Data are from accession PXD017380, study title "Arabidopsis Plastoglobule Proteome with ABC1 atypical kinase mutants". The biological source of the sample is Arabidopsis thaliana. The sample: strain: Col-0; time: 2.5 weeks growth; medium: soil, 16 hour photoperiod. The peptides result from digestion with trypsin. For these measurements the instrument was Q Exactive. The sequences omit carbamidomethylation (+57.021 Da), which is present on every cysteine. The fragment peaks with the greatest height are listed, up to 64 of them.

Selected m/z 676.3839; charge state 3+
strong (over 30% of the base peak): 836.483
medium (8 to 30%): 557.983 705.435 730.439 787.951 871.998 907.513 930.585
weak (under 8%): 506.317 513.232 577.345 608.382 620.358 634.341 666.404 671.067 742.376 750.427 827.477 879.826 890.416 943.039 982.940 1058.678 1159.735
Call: AAAAAPDGATATKPKPPPIGPK
Conf.: very strong, 99%
PTMs: none
Molecular formula: C91H151N25O27
Theoretical neutral mass: 2026.1211 Da
Bond coverage: 12 of 21
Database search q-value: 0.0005
Measured neutral mass: 2026.130 Da
Order not fixed by the main ion series: G8-A9, T10-A11, P14-K15, P17-K22
Labelled peaks:
513.232,internal-PDGATA
608.382,y6
666.404,y13++
705.435,y7
730.439,y15++
787.951,y16++
827.477,y17-H2O++
836.483,y17++
871.998,y18++
907.513,y19++
930.585,y9
943.039,y20++
1058.678,y10
1159.735,y11